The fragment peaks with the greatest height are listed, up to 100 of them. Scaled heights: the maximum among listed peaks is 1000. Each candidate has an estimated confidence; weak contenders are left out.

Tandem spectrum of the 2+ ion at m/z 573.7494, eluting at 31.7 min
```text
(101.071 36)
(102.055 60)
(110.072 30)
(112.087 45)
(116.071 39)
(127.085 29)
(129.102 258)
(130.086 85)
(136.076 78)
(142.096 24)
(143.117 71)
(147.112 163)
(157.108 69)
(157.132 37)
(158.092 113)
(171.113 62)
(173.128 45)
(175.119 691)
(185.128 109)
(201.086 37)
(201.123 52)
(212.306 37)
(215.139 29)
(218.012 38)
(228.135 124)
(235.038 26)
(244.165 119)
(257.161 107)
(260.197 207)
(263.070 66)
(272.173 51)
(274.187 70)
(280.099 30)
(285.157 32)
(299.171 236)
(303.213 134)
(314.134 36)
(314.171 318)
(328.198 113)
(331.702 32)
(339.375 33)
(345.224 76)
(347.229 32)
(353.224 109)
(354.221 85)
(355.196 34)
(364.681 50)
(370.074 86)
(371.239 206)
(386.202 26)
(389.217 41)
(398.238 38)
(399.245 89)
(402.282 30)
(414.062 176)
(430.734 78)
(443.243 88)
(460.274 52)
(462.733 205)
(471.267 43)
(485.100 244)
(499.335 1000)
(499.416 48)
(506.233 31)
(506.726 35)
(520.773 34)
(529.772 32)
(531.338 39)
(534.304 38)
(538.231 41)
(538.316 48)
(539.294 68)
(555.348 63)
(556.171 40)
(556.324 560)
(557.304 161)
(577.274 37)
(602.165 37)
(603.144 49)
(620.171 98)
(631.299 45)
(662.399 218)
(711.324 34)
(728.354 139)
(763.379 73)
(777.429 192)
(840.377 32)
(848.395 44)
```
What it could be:
1. AC[+47.9847]M[+15.9949]DYPVRK: very likely, 90%
Modifications: trioxidation on C2 and oxidation on M3
Elemental formula: C46H75N13O17S2
Precursor error: -0.2 ppm
Matched intensity: 35%
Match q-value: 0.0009
Species: Mus musculus
Neutral mass: 1145.484 Da
Fragment ions: 499.34 [y4+] | 129.10 [y1-H2O+] | 485.10 [b4+] | 662.40 [y5+] | 462.73 [y7++] | 777.43 [y6+] | 414.06 [int. C[+47.9847]M[+15.9949]D] | 147.11 [y1+] | 303.21 [y2+] | 370.07 [b3+] | 130.09 [y1-NH3+] | 430.73 [y7-CH4SO++] | 136.08 [immonium Y] | 112.09 [immonium R-NH3] | 538.23 [y8++] | 389.22 [y6++] | 331.70 [y5++] | 506.23 [y8-CH4SO++] | 402.28 [y3+]

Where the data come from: The biological material was derived from Mus musculus. Sample conditions: genotype: wild type; material: kidney; extract: integral membrane fraction (carbonate-extracted); time: adult. Cleavage enzyme: trypsin.